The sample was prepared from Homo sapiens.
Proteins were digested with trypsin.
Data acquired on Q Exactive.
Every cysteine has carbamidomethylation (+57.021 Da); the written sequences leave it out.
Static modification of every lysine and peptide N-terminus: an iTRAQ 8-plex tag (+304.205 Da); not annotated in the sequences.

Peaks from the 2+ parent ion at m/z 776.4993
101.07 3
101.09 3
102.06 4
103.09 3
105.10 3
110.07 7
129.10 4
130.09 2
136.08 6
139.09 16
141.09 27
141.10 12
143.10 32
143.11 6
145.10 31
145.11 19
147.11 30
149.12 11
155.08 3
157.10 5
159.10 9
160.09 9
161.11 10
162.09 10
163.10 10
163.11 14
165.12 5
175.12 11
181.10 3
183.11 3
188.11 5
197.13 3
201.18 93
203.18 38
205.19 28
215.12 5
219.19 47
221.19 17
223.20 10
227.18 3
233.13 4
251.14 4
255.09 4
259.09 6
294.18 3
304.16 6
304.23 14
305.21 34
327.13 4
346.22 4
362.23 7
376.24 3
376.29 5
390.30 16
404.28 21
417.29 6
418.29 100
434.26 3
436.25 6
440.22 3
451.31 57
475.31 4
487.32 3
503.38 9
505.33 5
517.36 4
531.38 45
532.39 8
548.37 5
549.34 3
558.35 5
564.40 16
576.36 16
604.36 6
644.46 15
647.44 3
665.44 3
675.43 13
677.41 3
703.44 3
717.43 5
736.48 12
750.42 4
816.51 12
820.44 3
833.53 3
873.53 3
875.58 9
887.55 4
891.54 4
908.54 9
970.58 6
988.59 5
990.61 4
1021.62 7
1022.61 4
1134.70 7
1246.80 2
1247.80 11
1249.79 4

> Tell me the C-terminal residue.
Lysine [K].

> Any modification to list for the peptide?
The answer is no.

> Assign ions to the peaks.
451.31 -> y1+ +K; 564.40 -> y2+ +L; 665.44 -> y3+ +T; 736.48 -> y4+ +A; 908.54 -> y6+ +GD; 1021.62 -> y7+ +I; 1134.70 -> y8+ +I; 418.29 -> b1+ +L; 531.38 -> b2+ +I; 644.46 -> b3+ +I; 816.51 -> b5+ +GD; 887.55 -> b6+ +A; 988.59 -> b7+ +T; 647.44 -> y3-H2O+; 970.58 -> b7-H2O+; 390.30 -> a1+; 503.38 -> a2+; 305.21 -> intact tag

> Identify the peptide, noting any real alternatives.
LIIGDATLK (99%)

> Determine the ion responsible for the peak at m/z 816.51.
At m/z 816.51: b5+, corresponding to the first 5 residues (LIIGD), charge 1+.

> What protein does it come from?
Dolichyl-diphosphooligosaccharide--protein glycosyltransferase subunit 2 (RPN2, P04844), residues 483 to 491.

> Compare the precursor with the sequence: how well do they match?
-1.1 ppm, based on a calculated m/z of 776.5001.